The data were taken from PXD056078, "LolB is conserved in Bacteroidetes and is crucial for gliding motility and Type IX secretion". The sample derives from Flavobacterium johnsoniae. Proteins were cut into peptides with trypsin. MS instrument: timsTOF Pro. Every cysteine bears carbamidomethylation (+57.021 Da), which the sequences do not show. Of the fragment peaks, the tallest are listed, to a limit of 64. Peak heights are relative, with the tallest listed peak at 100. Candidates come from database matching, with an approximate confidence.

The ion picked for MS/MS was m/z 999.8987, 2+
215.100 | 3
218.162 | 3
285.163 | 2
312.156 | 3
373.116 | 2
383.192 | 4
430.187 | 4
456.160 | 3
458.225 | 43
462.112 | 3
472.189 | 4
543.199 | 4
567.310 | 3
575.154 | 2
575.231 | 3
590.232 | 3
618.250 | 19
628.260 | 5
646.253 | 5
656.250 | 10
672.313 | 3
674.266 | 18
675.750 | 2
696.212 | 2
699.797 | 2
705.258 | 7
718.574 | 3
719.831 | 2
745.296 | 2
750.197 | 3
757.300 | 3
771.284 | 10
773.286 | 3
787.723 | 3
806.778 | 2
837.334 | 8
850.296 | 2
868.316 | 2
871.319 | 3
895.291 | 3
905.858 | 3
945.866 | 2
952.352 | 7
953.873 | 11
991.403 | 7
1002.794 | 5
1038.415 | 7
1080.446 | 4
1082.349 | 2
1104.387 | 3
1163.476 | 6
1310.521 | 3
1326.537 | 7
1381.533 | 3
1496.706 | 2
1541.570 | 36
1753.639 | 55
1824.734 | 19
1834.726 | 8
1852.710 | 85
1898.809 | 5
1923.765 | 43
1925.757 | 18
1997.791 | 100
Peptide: DTDGDGIYDKDDACPDVAG
Confidence in the match: very high
PTMs: only the fixed ones
Precursor mass error: +1.6 ppm
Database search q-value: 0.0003
Cleavage: one end was not made by the enzyme
Labelled peaks: b17 at 1852.710; b16 at 1753.639; y5 at 458.225; b18 at 1923.765; b14 at 1541.570; y6 at 618.250; b7 at 674.266; b18-NH3 2+ at 953.873; b7-H2O at 656.250; b14 2+ at 771.284; b17-H2O at 1834.726; b8 at 837.334; prec-NH3 2+ at 991.403; b9 at 952.352; int. CPDV at 472.189; b10 at 1080.446; int. PDVA at 383.192; int. PDV at 312.156; b13 at 1381.533; b12 at 1310.521; int. CPD at 373.116; b16-H2O 2+ at 868.316